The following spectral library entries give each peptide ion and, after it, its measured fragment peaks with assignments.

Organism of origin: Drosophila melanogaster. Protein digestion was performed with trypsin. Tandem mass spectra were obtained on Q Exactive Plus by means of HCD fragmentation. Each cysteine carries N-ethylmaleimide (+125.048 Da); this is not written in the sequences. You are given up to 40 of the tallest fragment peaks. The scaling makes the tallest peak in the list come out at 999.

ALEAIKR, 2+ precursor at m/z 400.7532
63.918	142	?
70.066	162	?
72.082	307	?
74.061	67	?
84.045	75	immonium E-H2O
84.081	668	immonium K-NH3
86.061	71	?
86.097	919	immonium L/I
101.108	63	immonium K
102.055	65	immonium E
110.072	175	?
120.081	163	?
129.102	607	?
130.086	128	?
136.076	110	?
144.081	133	?
147.113	239	?
157.134	999	a2
175.119	395	y1
185.129	498	b2
185.165	91	?
216.098	56	?
218.150	77	?
233.165	81	?
234.145	73	?
299.687	192	y5-H2O++
303.214	85	y2
308.693	254	y5++
314.171	93	b3
365.235	300	y6++
391.763	92	?
392.235	159	?
416.298	88	y3
418.995	67	?
427.733	71	?
487.335	339	y4
493.254	169	?
557.366	138	?
616.378	598	y5
671.446	59	?
Probability: 0.99

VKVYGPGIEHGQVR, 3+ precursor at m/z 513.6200
110.072	107	immonium H
120.081	38	?
129.102	999	?
130.086	39	?
136.076	122	immonium Y
147.113	68	?
167.082	35	?
173.129	70	?
175.119	95	y1
183.150	53	?
187.144	40	?
200.139	29	?
201.124	32	?
228.171	168	b2
235.144	75	?
256.165	92	?
297.192	36	?
298.666	39	y5++
309.229	28	b3-H2O
327.239	92	b3
341.218	39	?
398.195	29	?
407.200	60	?
459.268	119	y4
460.256	34	?
480.597	141	y13+++
496.768	396	y9++
505.245	48	?
525.279	487	y10++
596.327	145	y5
606.810	451	y11++
656.344	343	y12++
720.393	41	y13++
725.369	126	y6
739.346	34	?
813.394	42	?
824.416	27	?
895.476	40	y8
992.528	44	y9
1049.551	66	y10
Probability: 0.99

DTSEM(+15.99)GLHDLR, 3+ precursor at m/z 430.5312
97.170	124	?
98.985	215	?
110.072	189	immonium H
120.081	506	?
129.066	99	?
129.102	323	?
130.087	107	?
144.066	413	?
147.113	246	?
167.056	185	?
169.061	134	?
171.076	134	?
175.119	199	y1
186.087	166	?
189.087	578	a2
199.072	128	b2-H2O
203.128	131	?
204.131	163	?
208.953	137	?
217.082	241	b2
260.197	107	?
261.156	98	?
267.149	265	?
288.203	406	y2
359.029	413	?
360.029	999	?
361.026	436	?
375.169	101	?
397.219	99	?
403.231	120	y3
452.736	108	?
484.735	97	y8-H2O++
503.258	123	?
505.257	185	y9-CH4SO++
537.256	387	y9++
540.288	171	y4
567.255	298	?
672.341	115	?
673.342	131	?
710.395	143	y6
Probability: 0.99